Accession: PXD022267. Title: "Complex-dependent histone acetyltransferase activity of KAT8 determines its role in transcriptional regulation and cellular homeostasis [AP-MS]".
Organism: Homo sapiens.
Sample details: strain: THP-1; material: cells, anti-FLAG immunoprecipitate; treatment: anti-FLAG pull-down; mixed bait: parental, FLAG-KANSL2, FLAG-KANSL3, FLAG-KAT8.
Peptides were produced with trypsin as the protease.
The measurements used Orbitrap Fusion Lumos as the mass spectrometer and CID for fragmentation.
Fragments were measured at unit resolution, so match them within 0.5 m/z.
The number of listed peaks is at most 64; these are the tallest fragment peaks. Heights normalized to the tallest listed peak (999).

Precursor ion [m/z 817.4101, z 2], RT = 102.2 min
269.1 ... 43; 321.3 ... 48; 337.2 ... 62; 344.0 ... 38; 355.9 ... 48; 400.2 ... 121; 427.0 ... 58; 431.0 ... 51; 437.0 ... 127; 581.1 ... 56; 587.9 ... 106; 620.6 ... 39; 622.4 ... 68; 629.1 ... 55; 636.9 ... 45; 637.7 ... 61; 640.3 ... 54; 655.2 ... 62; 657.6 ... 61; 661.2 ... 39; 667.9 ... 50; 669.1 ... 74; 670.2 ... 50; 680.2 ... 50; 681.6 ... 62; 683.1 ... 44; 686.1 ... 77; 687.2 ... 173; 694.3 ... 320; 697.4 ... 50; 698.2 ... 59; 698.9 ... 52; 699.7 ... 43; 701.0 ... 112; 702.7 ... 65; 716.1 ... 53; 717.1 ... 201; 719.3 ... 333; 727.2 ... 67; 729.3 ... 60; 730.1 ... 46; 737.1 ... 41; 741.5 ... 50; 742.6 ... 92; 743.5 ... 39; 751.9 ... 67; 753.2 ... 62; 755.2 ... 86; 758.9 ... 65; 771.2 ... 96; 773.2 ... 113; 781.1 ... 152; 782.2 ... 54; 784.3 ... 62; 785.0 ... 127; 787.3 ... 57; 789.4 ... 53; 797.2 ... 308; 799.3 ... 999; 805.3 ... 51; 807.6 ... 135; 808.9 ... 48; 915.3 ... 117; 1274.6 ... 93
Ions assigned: 719.3 [y(6) or b(4)], 915.3 [y(8)], 1274.6 [b(9)]
Candidate sequences:
- [TMTpro]-DGELPVEDDIDL (confidence 0.55)
Precursor neutral mass: 1632.806 Da